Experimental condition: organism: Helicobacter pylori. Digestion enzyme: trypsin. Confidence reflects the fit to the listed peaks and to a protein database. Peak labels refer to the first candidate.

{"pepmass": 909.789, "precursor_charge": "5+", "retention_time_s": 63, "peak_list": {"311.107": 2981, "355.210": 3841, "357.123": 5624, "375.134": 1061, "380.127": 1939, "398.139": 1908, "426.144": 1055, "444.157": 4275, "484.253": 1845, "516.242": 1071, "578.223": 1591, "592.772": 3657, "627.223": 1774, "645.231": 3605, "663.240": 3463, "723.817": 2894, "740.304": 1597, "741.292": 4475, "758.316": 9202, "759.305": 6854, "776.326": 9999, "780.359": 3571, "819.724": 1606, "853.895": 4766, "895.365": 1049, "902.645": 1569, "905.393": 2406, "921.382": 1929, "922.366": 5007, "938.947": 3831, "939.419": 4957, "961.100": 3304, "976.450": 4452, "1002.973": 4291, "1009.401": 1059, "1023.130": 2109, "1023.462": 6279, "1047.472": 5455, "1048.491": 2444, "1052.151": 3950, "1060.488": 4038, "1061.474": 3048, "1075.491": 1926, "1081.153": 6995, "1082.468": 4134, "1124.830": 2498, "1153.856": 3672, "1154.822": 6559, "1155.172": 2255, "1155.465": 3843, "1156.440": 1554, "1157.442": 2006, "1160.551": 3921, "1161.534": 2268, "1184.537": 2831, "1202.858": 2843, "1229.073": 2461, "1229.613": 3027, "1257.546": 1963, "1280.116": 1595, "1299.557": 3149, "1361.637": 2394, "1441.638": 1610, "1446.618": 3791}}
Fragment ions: {"355.21": "y3 +HAK", "484.25": "y4 +E", "905.39": "y7 +EEY", "976.45": "y8 +A", "1047.47": "y9 +A", "1184.54": "y10 +H", "592.77": "y10(2+)", "1299.56": "y11 +D", "1446.62": "y12 +F", "723.82": "y12(2+)", "780.36": "y13(2+) +L", "853.90": "y14(2+) +F", "938.95": "y16(2+) +GL", "1002.97": "y18(2+) +GA", "1060.49": "y19(2+) +D", "1160.55": "y21(2+) +SL", "1229.07": "y22(2+) +H", "819.72": "y22(3+)", "961.10": "y25(3+) +C(cam)YT", "1023.13": "y26(3+) +W", "1052.15": "y27(3+) +S", "1081.15": "y28(3+) +S", "1202.86": "y31(3+) +MSM(ox)", "375.13": "b3 +EMN", "663.24": "b6 +SSN", "776.33": "b7 +L", "1157.44": "b10 +YMS", "357.12": "b3-H2O", "444.16": "b4-H2O", "645.23": "b6-H2O", "758.32": "b7-H2O", "759.31": "b7-NH3", "921.38": "b8-H2O", "922.37": "b8-NH3", "1023.46": "y26(3+)+i"}
Rank 1: EMNSSNLYMSM(ox)SSWC(cam)YTHSLDGAGLFLFDHAAEEYEHAK
Certainty: 0.60
Other possibilities: EMNSSNLYM(ox)SMSSWC(cam)YTHSLDGAGLFLFDHAAEEYEHAK (prob. 0.35)
From protein: Bacterial non-heme ferritin (ftnA, P52093) | Residues: 17-55